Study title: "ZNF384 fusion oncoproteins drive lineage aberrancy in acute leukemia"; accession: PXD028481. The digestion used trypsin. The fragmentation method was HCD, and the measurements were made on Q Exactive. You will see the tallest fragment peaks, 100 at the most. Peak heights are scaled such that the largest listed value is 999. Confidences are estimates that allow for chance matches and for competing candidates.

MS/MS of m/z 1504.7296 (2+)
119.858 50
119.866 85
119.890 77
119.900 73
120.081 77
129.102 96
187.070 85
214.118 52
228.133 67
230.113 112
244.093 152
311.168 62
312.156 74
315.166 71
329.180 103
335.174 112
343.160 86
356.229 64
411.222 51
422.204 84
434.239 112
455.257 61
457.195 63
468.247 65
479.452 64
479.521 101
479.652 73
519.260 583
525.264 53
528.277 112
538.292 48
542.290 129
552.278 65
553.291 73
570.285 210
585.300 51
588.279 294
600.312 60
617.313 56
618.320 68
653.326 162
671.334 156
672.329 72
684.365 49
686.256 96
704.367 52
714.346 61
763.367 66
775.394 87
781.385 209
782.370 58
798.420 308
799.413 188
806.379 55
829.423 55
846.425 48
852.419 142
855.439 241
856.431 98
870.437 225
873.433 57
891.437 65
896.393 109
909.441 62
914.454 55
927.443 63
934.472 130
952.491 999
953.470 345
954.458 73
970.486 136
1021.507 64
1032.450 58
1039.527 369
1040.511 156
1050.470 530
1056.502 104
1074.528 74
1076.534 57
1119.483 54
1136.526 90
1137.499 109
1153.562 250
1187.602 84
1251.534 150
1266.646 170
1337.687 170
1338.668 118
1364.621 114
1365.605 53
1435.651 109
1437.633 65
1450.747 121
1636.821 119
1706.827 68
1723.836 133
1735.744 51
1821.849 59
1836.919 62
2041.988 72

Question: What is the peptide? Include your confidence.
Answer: {"DAGVGGLTQAGFLSGELALNSPGPLS[Phospho]PSGMK": 0.99}

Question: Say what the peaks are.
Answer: 335.174 y3, 422.204 y4, 519.260 y5, 686.256 y6, 896.393 y8, 1050.470 y10, 1137.499 y11, 1251.534 y12, 1364.621 y13, 1435.651 y14, 1821.849 y18, 187.070 b2, 244.093 b3, 343.160 b4, 457.195 b6, 570.285 b7, 671.334 b8, 870.437 b10, 927.443 b11, 1074.528 b12, 1187.602 b13, 129.102 y1-H2O, 588.279 y6-H3PO4, 798.420 y8-H3PO4, 855.439 y9-H3PO4, 952.491 y10-H3PO4, 1032.450 y10-H2O, 1039.527 y11-H3PO4, 1119.483 y11-H2O, 1153.562 y12-H3PO4, 1266.646 y13-H3PO4, 1337.687 y14-H3PO4, 1450.747 y15-H3PO4, 1636.821 y17-H3PO4, 1723.836 y18-H3PO4, 1836.919 y19-H3PO4, 552.278 b7-H2O, 653.326 b8-H2O, 781.385 b9-H2O, 782.370 b9-NH3, 852.419 b10-H2O, 909.441 b11-H2O, 1056.502 b12-H2O, 315.166 a4, 542.290 a7, 214.118 internal GVG, 228.133 internal LN, 230.113 internal TQ, 329.180 internal GGLT, 120.081 F immonium

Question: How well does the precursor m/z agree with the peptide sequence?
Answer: Computed m/z 1504.7254, giving +2.8 ppm error.